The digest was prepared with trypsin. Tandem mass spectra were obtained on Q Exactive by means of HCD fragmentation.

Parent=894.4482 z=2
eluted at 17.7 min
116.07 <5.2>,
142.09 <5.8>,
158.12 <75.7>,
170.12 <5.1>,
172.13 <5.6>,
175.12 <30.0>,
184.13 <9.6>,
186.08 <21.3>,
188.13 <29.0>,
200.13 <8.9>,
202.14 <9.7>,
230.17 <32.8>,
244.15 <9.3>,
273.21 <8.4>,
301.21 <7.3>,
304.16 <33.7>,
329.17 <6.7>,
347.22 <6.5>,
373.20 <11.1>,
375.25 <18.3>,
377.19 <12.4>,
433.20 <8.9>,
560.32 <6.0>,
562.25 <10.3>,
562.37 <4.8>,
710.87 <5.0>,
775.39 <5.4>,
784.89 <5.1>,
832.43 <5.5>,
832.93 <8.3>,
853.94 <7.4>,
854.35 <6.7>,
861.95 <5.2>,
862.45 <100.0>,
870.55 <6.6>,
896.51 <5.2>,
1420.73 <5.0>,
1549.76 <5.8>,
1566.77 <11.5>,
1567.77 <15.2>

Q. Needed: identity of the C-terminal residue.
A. Arginine, written R.

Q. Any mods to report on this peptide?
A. Reportable modification: yes; a TMT 6/10/11-plex tag on the N-terminus, oxidation on M2 and a TMT 6/10/11-plex tag on K3.

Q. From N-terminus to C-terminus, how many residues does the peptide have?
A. The peptide has 10 residues.

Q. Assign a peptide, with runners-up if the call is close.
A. [TMT6plex]-AM[Oxidation]K[TMT6plex]EYEEEER
Confidence: high
Competing matches: none in contention

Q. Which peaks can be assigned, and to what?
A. 175.12 [y1], 304.16 [y2], 433.20 [y3], 562.25 [y4], 854.35 [y6], 301.21 [b1], 870.55 [b4-CH4SO], 1420.73 [b8-CH4SO], 273.21 [a1], 862.45 [precursor-CH4SO++], 230.17 [cleaved tag]

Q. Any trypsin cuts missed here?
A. Number missed: 1, directly after K3.